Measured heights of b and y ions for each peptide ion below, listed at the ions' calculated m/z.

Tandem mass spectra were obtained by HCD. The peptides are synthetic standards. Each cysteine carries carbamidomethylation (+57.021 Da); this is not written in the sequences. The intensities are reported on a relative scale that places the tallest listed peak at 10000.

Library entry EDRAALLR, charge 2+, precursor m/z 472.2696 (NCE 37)
1. 175.119 | 10000 y(1)
2. 245.077 | 200 b(2)
3. 272.130 | 300 b(5)^2
4. 288.203 | 1600 y(2)
5. 350.235 | 8799 y(6)^2
6. 401.178 | 1400 b(3)
7. 401.287 | 2500 y(3)
8. 407.748 | 5000 y(7)^2
9. 472.324 | 3000 y(4)
10. 543.252 | 3201 b(5)
11. 543.361 | 6899 y(5)
12. 656.336 | 6401 b(6)
13. 769.420 | 1700 b(7)

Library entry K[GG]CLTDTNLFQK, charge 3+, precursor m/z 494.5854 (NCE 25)
1. 147.113 | 2900 y(1)
2. 202.092 | 200 b(2)^2
3. 268.166 | 1400 y(4)^2
4. 275.171 | 1600 y(2)
5. 309.157 | 1801 b(4)^2
6. 366.671 | 800 b(5)^2
7. 375.711 | 1100 y(6)^2
8. 403.176 | 4700 b(2)
9. 417.195 | 1500 b(6)^2
10. 422.240 | 10000 y(3)
11. 474.216 | 1300 b(7)^2
12. 516.260 | 4700 b(3)
13. 530.758 | 800 b(8)^2
14. 535.324 | 7300 y(4)
15. 617.308 | 2800 b(4)
16. 649.367 | 7002 y(5)
17. 732.334 | 5498 b(5)
18. 750.414 | 3301 y(6)
19. 833.382 | 2100 b(6)
20. 865.441 | 3799 y(7)
21. 947.425 | 4500 b(7)
22. 966.489 | 1300 y(8)
23. 1060.509 | 500 b(8)

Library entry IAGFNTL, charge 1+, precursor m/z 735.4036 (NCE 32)
1. 132.102 | 400 y(1)
2. 185.128 | 5000 b(2)
3. 233.150 | 1899 y(2)
4. 242.150 | 10000 b(3)
5. 347.193 | 2200 y(3)
6. 389.218 | 2000 b(4)
7. 503.261 | 2800 b(5)
8. 604.309 | 2500 b(6)
9. 622.320 | 800 y(6)

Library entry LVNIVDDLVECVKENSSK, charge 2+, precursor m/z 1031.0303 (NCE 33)
1. 147.113 | 600 y(1)
2. 213.160 | 2900 b(2)
3. 234.145 | 600 y(2)
4. 321.177 | 600 y(3)
5. 327.203 | 10000 b(3)
6. 435.220 | 900 y(4)
7. 440.287 | 2400 b(4)
8. 539.355 | 400 b(5)
9. 564.262 | 1300 y(5)
10. 590.287 | 100 y(10)^2
11. 692.357 | 2000 y(6)
12. 749.403 | 200 b(13)^2
13. 761.856 | 200 y(13)^2
14. 769.409 | 900 b(7)
15. 791.426 | 600 y(7)
16. 811.391 | 300 y(14)^2
17. 882.493 | 400 b(8)
18. 951.456 | 1000 y(8)
19. 1080.499 | 1400 y(9)
20. 1179.567 | 1000 y(10)
21. 1292.651 | 400 y(11)
22. 1407.678 | 400 y(12)
23. 1522.705 | 800 y(13)
24. 1621.774 | 500 y(14)

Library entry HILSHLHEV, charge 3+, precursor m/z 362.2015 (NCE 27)
1. 118.086 | 3799 y(1)
2. 247.129 | 500 y(2)
3. 251.150 | 10000 b(2)
4. 294.666 | 2500 b(5)^2
5. 317.669 | 1000 y(5)^2
6. 351.208 | 800 b(6)^2
7. 361.185 | 700 y(6)^2
8. 364.234 | 2200 b(3)
9. 384.188 | 2300 y(3)
10. 417.727 | 1200 y(7)^2
11. 419.738 | 7998 b(7)^2
12. 451.266 | 2800 b(4)
13. 474.269 | 1000 y(8)^2
14. 484.259 | 4299 b(8)^2
15. 497.272 | 1801 y(4)
16. 588.325 | 4299 b(5)
17. 634.331 | 600 y(5)
18. 701.409 | 9399 b(6)
19. 721.363 | 1700 y(6)
20. 834.447 | 600 y(7)

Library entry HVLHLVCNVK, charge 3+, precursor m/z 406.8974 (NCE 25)
1. 147.113 | 3401 y(1)
2. 237.135 | 2000 b(2)
3. 244.142 | 7100 b(4)^2
4. 246.181 | 600 y(2)
5. 300.684 | 4299 b(5)^2
6. 310.165 | 600 y(5)^2
7. 350.219 | 4800 b(3)
8. 360.224 | 900 y(3)
9. 366.707 | 1500 y(6)^2
10. 430.234 | 3000 b(7)^2
11. 435.237 | 2300 y(7)^2
12. 487.255 | 2000 b(8)^2
13. 487.278 | 7100 b(4)
14. 491.779 | 1801 y(8)^2
15. 520.255 | 8701 y(4)
16. 536.790 | 900 b(9)^2
17. 541.313 | 2400 y(9)^2
18. 600.362 | 1899 b(5)
19. 619.323 | 10000 y(5)
20. 699.430 | 1400 b(6)
21. 732.407 | 4500 y(6)
22. 859.461 | 300 b(7)
23. 869.466 | 300 y(7)
24. 973.504 | 1000 b(8)

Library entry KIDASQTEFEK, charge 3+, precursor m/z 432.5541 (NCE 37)
1. 147.113 | 10000 y(1)
2. 242.186 | 1087 b(2)
3. 258.145 | 8477 b(5)^2
4. 276.155 | 4782 y(2)
5. 357.213 | 3915 b(3)
6. 423.224 | 7176 y(3)
7. 428.250 | 3697 b(4)
8. 515.282 | 2391 b(5)
9. 552.266 | 2826 y(4)
10. 643.341 | 652 b(6)
11. 653.314 | 4347 y(5)

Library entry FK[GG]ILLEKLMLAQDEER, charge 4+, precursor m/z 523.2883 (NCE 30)
1. 175.119 | 1200 y(1)
2. 274.619 | 300 y(4)^2
3. 304.162 | 2400 y(2)
4. 338.648 | 600 y(5)^2
5. 374.167 | 200 y(6)^2
6. 390.214 | 1300 b(2)
7. 433.204 | 3000 y(3)
8. 493.805 | 300 b(7)^2
9. 503.298 | 1700 b(3)
10. 548.231 | 10000 y(4)
11. 550.347 | 2500 b(8)^2
12. 615.868 | 4099 b(9)^2
13. 616.382 | 4700 b(4)
14. 672.410 | 2600 b(10)^2
15. 676.290 | 4299 y(5)
16. 681.340 | 200 y(11)^2
17. 707.928 | 1000 b(11)^2
18. 729.466 | 1100 b(5)
19. 737.882 | 200 y(12)^2
20. 747.327 | 1000 y(6)
21. 858.508 | 1000 b(6)
22. 986.603 | 300 b(7)
23. 991.451 | 200 y(8)
24. 1099.687 | 400 b(8)
25. 1230.728 | 300 b(9)

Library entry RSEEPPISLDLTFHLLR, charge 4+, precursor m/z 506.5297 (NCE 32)
1. 175.119 | 600 y(1)
2. 244.140 | 200 b(2)
3. 251.616 | 200 b(4)^2
4. 269.677 | 400 y(4)^2
5. 288.203 | 500 y(2)
6. 300.143 | 1300 b(5)^2
7. 343.211 | 300 y(5)^2
8. 348.669 | 500 b(6)^2
9. 373.183 | 1200 b(3)
10. 393.735 | 500 y(6)^2
11. 401.287 | 700 y(3)
12. 450.277 | 800 y(7)^2
13. 475.614 | 400 y(12)^3
14. 502.226 | 10000 b(4)
15. 507.790 | 1500 y(8)^2
16. 507.964 | 800 y(13)^3
17. 538.346 | 1500 y(4)
18. 564.332 | 800 y(9)^2
19. 599.278 | 5298 b(5)
20. 607.848 | 2900 y(10)^2
21. 664.390 | 700 y(11)^2
22. 685.414 | 1801 y(5)
23. 712.917 | 800 y(12)^2
24. 761.443 | 200 y(13)^2
25. 786.462 | 2400 y(6)
26. 809.415 | 500 b(7)
27. 899.546 | 1100 y(7)
28. 1014.573 | 2000 y(8)
29. 1127.657 | 200 y(9)
30. 1214.689 | 800 y(10)

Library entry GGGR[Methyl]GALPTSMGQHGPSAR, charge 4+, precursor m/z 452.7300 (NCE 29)
1. 115.050 | 200 b(2)
2. 175.119 | 1200 y(1)
3. 235.627 | 200 b(6)^2
4. 292.169 | 500 b(7)^2
5. 312.664 | 1899 y(6)^2
6. 333.188 | 300 y(3)
7. 340.696 | 1000 b(8)^2
8. 342.188 | 800 b(4)
9. 405.204 | 2200 y(8)^2
10. 409.196 | 3101 y(12)^3
11. 430.241 | 2500 y(4)
12. 470.247 | 4399 b(6)
13. 470.725 | 2400 y(9)^2
14. 487.262 | 5698 y(5)
15. 514.241 | 6001 y(10)^2
16. 564.764 | 4700 y(11)^2
17. 583.331 | 10000 b(7)
18. 613.291 | 5698 y(12)^2
19. 624.321 | 3201 y(6)
20. 752.380 | 400 y(7)
21. 809.401 | 1700 y(8)
22. 940.442 | 400 y(9)
23. 1027.474 | 500 y(10)

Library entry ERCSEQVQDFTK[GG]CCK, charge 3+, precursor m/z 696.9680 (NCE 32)
1. 147.113 | 500 y(1)
2. 267.110 | 100 b(4)^2
3. 286.151 | 400 b(2)
4. 307.143 | 1100 y(2)
5. 331.632 | 500 b(5)^2
6. 395.661 | 1600 b(6)^2
7. 405.683 | 600 y(5)^2
8. 445.195 | 800 b(7)^2
9. 446.182 | 300 b(3)
10. 467.174 | 3601 y(3)
11. 479.218 | 500 y(6)^2
12. 533.214 | 800 b(4)
13. 566.738 | 200 b(9)^2
14. 600.760 | 200 y(8)^2
15. 662.256 | 5000 b(5)
16. 709.312 | 3201 y(4)
17. 790.315 | 10000 b(6)
18. 810.360 | 3799 y(5)
19. 889.383 | 3899 b(7)
20. 957.428 | 2700 y(6)
21. 1017.442 | 900 b(8)
22. 1072.455 | 5400 y(7)
23. 1132.469 | 2200 b(9)
24. 1200.514 | 1899 y(8)
25. 1279.537 | 200 b(10)
26. 1299.582 | 300 y(9)
27. 1380.585 | 100 b(11)

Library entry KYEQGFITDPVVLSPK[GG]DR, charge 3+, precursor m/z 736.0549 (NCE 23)
1. 175.119 | 300 y(1)
2. 290.146 | 100 y(2)
3. 292.166 | 100 b(2)
4. 315.172 | 1600 y(4)^2
5. 358.688 | 1700 y(5)^2
6. 377.182 | 100 b(6)^2
7. 415.230 | 1500 y(6)^2
8. 421.208 | 300 b(3)
9. 433.724 | 200 b(7)^2
10. 464.764 | 1700 y(7)^2
11. 484.248 | 200 b(8)^2
12. 532.284 | 200 y(3)
13. 541.761 | 1200 b(9)^2
14. 549.267 | 300 b(4)
15. 562.825 | 3999 y(9)^2
16. 590.288 | 5498 b(10)^2
17. 606.288 | 200 b(5)
18. 620.338 | 500 y(10)^2
19. 629.337 | 8101 y(4)
20. 639.822 | 2900 b(11)^2
21. 670.862 | 200 y(11)^2
22. 689.356 | 4099 b(12)^2
23. 716.369 | 10000 y(5)
24. 727.404 | 200 y(12)^2
25. 745.898 | 1500 b(13)^2
26. 753.357 | 1100 b(6)
27. 789.414 | 1200 b(14)^2
28. 829.453 | 7900 y(6)
29. 866.441 | 1000 b(7)
30. 928.521 | 4600 y(7)
31. 967.488 | 600 b(8)
32. 1027.589 | 500 y(8)
33. 1082.515 | 3701 b(9)
34. 1124.642 | 700 y(9)
35. 1179.568 | 200 b(10)
36. 1239.669 | 100 y(10)
37. 1278.636 | 2400 b(11)
38. 1377.705 | 1000 b(12)
39. 1490.789 | 200 b(13)
40. 1577.821 | 100 b(14)

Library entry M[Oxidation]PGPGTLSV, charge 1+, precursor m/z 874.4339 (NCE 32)
1. 205.118 | 700 y(2)
2. 245.095 | 2700 b(2)
3. 302.117 | 1300 b(3)
4. 318.202 | 400 y(3)
5. 399.170 | 500 b(4)
6. 419.250 | 200 y(4)
7. 456.191 | 700 b(5)
8. 557.239 | 1300 b(6)
9. 573.324 | 10000 y(6)
10. 630.346 | 5801 y(7)
11. 670.323 | 1600 b(7)
12. 727.398 | 5801 y(8)
13. 757.355 | 600 b(8)